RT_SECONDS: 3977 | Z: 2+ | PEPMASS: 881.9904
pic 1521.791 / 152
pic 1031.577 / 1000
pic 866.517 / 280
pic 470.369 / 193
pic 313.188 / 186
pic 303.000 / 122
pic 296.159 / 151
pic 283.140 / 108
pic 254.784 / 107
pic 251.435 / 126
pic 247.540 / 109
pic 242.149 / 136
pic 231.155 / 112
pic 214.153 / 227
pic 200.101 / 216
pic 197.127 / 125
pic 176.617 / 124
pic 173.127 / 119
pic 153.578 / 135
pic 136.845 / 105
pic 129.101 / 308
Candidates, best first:
1. QIAQYKPASLVLFER (0.60)
Peak annotations:
  200.101 int. AQ
  214.153 a2+
  242.149 b2+
  296.159 b3-NH3+
  313.188 b3+
  1031.577 y9+

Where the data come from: Species: Nitrospira moscoviensis. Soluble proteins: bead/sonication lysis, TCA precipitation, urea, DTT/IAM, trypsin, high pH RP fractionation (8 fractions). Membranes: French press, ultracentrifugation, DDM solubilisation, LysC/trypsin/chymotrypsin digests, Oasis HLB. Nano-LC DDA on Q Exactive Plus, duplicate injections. Sample conditions: run type: fraction series; strain: M-1; genome: NZ_CP011801.1; material: cells; medium: NOB mineral salts medium with nitrite; setting: membrane bioreactor, steady state; extract: soluble protein fraction, high pH reversed-phase fractionated; fraction: high pH fraction 8. Enzyme: trypsin.